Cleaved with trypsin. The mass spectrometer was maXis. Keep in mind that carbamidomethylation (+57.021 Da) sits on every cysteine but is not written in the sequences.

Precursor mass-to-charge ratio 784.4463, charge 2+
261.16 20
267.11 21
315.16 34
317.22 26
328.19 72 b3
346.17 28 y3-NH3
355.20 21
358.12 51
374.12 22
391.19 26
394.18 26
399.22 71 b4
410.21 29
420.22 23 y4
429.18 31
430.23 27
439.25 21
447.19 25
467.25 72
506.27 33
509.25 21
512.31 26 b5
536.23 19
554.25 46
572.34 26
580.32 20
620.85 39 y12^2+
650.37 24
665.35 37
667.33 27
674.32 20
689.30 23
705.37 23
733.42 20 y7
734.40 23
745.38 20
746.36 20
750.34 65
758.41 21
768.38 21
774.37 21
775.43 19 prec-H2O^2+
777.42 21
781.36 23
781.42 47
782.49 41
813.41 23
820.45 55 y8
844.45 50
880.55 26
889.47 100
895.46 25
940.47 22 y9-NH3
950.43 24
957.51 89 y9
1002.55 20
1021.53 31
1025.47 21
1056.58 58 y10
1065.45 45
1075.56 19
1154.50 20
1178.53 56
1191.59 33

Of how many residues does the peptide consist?
Length: 15 residues.

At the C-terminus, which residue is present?
Arginine [R].

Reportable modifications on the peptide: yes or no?
No modification to report.

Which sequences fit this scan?
* DLVAIVHSSLLGTSR (0.99)

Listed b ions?
b3, b4 and b5.

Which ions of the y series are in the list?
y4, y7, y8, y9, y10 and y12.

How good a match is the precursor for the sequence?
Using the theoretical m/z of 784.4438, one obtains an error of +3.2 ppm.